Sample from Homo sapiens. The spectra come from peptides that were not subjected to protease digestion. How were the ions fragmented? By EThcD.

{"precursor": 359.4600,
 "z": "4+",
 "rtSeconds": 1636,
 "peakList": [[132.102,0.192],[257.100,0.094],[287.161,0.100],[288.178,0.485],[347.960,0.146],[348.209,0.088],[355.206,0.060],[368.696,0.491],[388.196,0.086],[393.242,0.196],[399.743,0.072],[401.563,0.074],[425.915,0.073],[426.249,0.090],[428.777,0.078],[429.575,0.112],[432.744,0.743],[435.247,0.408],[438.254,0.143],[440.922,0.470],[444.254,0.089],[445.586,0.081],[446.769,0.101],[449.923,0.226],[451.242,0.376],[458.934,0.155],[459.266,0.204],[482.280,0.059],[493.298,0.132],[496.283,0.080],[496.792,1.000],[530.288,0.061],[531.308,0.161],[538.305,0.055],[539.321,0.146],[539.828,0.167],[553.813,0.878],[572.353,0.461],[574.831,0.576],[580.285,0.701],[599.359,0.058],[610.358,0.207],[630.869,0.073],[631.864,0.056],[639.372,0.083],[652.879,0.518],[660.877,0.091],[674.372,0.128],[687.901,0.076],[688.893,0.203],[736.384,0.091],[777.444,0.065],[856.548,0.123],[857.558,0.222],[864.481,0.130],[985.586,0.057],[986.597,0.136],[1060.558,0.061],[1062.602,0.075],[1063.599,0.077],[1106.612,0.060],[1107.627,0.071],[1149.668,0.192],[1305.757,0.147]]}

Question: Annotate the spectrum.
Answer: y1 +L = 132.102; z4 = 444.254; z5 +K = 572.353; z7 +RK = 856.548; z7 2+ = 428.777; z8 +E = 985.586; z8 2+ = 493.298; z9 2+ +Y = 574.831; z10 2+ +R = 652.879; b9 3+ = 401.563; b10 3+ +T = 435.247; c2 +NR = 288.178; c3 +Y = 451.242; c4 +E = 580.285; c5 +R = 736.384; c5 2+ = 368.696; c6 +K = 864.481; c6 2+ = 432.744; c7 2+ +K = 496.792; c8 +N = 1106.612; c8 2+ = 553.813; c9 2+ +L = 610.358; c10 2+ +T = 660.877; z7+H = 857.558; z8+H = 986.597; z9+H = 1149.668; z10+H = 1305.757; p-NH3 4+ = 355.206

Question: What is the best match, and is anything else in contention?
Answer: NRYERKKNLTL, probability 0.99

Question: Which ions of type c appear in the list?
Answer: c2, c3, c4, c5, c6, c7, c8, c9 and c10.

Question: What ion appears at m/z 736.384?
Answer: The m/z 736.384 peak is c5, meaning the first 5 residues (NRYER), charge 1+.